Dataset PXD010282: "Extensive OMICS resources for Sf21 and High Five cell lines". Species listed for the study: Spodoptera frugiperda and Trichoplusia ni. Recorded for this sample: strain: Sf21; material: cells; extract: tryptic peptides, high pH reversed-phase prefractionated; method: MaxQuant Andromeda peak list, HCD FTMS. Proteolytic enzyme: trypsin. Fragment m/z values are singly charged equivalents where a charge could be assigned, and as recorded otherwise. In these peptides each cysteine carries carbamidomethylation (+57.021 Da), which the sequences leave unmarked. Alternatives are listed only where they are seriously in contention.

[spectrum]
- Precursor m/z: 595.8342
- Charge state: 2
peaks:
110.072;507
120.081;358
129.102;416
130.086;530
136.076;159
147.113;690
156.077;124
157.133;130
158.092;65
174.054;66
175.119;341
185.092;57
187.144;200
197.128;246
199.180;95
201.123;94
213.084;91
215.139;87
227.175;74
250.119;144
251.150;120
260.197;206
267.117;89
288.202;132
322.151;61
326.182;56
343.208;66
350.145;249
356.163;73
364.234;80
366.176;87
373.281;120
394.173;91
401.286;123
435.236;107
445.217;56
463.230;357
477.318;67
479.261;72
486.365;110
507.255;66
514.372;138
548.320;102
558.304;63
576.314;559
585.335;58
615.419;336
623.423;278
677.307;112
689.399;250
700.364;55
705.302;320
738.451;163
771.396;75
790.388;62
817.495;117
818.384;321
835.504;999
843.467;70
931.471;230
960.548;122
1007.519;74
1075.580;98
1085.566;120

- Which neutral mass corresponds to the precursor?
  (m/z − 1.00728) × 2 = 1189.654 Da.

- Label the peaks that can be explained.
  147.113: y1+; 260.197: y2+; 373.281: y3+; 486.365: y4+; 623.423: y5+; 738.451: y6+; 835.504: y7+; 356.163: b3+; 705.302: b6+; 818.384: b7+; 931.471: b8+; 129.102: y1-H2O+; 130.086: y1-NH3+; 817.495: y7-H2O+; 197.128: a2+; 677.307: a6+; 790.388: a7+; 199.180: int. LL-CO; 227.175: int. LL; 251.150: int. HL; 350.145: int. PDH; 364.234: int. HLL; 366.176: int. DHL; 463.230: int. PDHL; 477.318: int. HLLI; 479.261: int. DHLL; 576.314: int. PDHLL; 689.399: int. PDHLLI; 110.072: imm(H)

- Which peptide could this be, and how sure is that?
  [Gln->pyro-Glu]-QIMPDHLLIK
Conf.: secure, 99%
Close rivals: n/a

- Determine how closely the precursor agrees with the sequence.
  Taking 595.8337 as the calculated m/z, the error equals +0.8 ppm.